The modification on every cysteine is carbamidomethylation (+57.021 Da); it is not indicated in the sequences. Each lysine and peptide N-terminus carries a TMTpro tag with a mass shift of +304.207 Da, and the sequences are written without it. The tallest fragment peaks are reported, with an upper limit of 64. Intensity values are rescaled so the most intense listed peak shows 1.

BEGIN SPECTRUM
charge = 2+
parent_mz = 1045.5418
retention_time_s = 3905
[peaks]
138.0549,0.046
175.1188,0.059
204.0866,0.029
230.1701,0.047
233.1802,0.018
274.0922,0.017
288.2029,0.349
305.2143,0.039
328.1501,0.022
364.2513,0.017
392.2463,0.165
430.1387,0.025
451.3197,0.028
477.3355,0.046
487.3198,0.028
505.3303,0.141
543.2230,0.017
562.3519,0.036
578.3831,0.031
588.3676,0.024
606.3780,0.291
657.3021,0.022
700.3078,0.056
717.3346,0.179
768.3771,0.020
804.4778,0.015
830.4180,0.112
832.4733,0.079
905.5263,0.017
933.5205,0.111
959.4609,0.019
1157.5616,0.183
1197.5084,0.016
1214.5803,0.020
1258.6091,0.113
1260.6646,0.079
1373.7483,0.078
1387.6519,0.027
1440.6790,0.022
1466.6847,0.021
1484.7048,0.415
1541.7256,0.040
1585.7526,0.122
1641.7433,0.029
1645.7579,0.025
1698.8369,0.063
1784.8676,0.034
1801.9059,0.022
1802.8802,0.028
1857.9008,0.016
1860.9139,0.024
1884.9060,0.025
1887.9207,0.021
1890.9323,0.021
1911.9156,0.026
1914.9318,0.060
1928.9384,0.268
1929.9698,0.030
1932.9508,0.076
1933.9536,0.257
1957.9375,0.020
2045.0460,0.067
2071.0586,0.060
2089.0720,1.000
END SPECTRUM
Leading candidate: SITPETPTEIPCGDIR
Confidence in the match: 99%
Elemental formula: C83[13C]7H149N21[15N]2O31S
Monoisotopic mass: 2089.0686 Da
Error: +0.2 ppm
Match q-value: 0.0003
Taxon: Rattus norvegicus
Neutral mass: 2089.069 Da
Order not shown by the fragments: P7-T8, P11-D14
What each peak is: 1484.7048 y13; 288.2029 y2; 606.3780 b3; 1157.5616 y10; 717.3346 y6; 392.2463 b1; 505.3303 b2; 1585.7526 y14; 1258.6091 y11; 830.4180 y7; 933.5205 b6; 832.4733 b5; 1260.6646 b9; 1373.7483 b10; 1698.8369 y15; 175.1188 y1; 700.3078 y6-NH3; 477.3355 a2; 305.2143 intact tag; 1784.8676 b14-H2O; 578.3831 a3; 487.3198 b2-H2O; 1802.8802 b14; 1387.6519 y12; 430.1387 int. PCGD; 588.3676 b3-H2O; 328.1501 int. TPE; 1466.6847 y13-H2O; 959.4609 y8; 905.5263 a6; 543.2230 int. PCGDI; 364.2513 a1; 804.4778 a5

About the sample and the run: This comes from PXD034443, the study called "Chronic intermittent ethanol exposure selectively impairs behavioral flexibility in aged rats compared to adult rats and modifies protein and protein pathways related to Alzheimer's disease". Derived from Rattus norvegicus. Sample conditions: material: hippocampus; time: young adult (8 weeks old at start); tmt mix: ethanol gavage and water gavage rats; fraction: 15. The proteins had been digested by trypsin. The data come from Q Exactive HF.